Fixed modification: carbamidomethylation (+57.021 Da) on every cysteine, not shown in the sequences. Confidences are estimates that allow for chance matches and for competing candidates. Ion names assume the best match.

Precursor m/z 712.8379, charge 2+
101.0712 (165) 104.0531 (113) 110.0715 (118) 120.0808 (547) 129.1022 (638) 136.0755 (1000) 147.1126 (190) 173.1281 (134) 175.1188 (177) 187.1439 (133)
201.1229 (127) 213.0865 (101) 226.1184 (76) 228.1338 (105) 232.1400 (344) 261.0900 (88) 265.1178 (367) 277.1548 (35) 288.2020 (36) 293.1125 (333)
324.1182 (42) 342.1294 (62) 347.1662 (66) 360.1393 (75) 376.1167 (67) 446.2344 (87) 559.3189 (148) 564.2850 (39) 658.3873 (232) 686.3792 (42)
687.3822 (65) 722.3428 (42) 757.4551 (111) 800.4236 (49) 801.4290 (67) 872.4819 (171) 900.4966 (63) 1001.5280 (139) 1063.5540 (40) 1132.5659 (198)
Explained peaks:
- y1, 175.1188
- y2, 232.1400
- y3, 347.1662
- y4, 446.2344
- y5, 559.3189
- y6, 658.3873
- y7, 757.4551
- y8, 872.4819
- y9, 1001.5280
- y10, 1132.5659
- b2, 293.1125
- a2, 265.1178
- int. EM, 261.0900
- int. MED, 376.1167
- immonium M, 104.0531
- immonium Y, 136.0755
Possible sequences:
  YEMEDVVIVDGR | near certain
PTMs: none | Formula: C61H97N15O22S | Matched intensity: 55% | Backbone bonds with an ion: 10 of 11 | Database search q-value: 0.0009 | Neutral mass: 1423.661 Da | Order not shown by the fragments: Y1-E2

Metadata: Protease: trypsin. What were the spectra measured on? Q Exactive HF.